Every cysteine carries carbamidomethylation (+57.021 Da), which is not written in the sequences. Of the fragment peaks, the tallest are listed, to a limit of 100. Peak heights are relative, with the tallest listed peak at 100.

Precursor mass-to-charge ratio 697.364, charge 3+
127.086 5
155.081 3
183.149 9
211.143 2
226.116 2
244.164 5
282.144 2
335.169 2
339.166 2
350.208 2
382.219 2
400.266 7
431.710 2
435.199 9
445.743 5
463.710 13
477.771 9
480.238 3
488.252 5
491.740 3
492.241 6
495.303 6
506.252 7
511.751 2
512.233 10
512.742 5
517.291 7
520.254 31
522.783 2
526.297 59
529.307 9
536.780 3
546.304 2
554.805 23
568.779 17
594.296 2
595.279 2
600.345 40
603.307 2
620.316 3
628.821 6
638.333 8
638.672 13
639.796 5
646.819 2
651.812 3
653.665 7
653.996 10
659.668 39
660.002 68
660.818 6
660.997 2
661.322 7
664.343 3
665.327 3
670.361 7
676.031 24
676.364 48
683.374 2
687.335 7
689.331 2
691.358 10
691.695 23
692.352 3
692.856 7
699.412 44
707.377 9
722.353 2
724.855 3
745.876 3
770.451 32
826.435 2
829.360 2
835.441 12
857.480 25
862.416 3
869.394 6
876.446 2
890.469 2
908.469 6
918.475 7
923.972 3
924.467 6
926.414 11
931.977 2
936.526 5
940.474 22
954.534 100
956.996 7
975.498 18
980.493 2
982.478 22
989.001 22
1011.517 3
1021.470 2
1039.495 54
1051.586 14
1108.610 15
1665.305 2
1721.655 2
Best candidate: LPGARPDAGM[Oxidation]GPPSAVAERPK (confidence 99%)
PTMs: oxidation on M10 | Calculated mass: 2089.0739 Da | Cleavages seen: 16 of 20 | Observed mass: 2089.070 Da | Order not shown by the fragments: G3-A4, P6-D7, A8-G9, P20-K21
Ion assignments:
internal PG-CO 127.086
internal PG 155.081
a2 183.149
b2 211.143
internal PGA 226.116
y2 244.164
internal PPS 282.144
internal GPPS 339.166
y6^2 350.208
internal PGAR 382.219
y3 400.266
y9^2 477.771
b10^2 491.740
b5 495.303
y10-H2O^2 517.291
b11^2 520.254
y10^2 526.297
y4 529.307
y11^2 554.805
b12^2 568.779
internal PGARPD 594.296
y5 600.345
b14-H2O^2 651.812
y20^3 659.668
y20^3 iso1 660.002
b14^2 660.818
b14^2 iso1 661.322
precursor-CH4SO^3 676.031
precursor-CH4SO^3 iso1 676.364
b15-H2O^2 687.335
precursor-H2O^3 691.358
precursor-NH3^3 691.695
y14^2 692.352
y6 699.412
b7 707.377
b16^2 745.876
y7 770.451
b9 835.441
y8 857.480
y17^2 876.446
y19-CH4SO^2 908.469
b10-CH4SO 918.475
b19^2 923.972
b19^2 iso1 924.467
y9-H2O 936.526
y19^2 940.474
y9 954.534
y20-CH4SO^2 956.996
b11-CH4SO 975.498
y20-NH3^2 980.493
b10 982.478
y20^2 989.001
b11 1039.495
y10 1051.586
y11 1108.610

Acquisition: The sample was taken from Homo sapiens. Digestion of the proteins employed trypsin. The spectra were recorded with HCD fragmentation.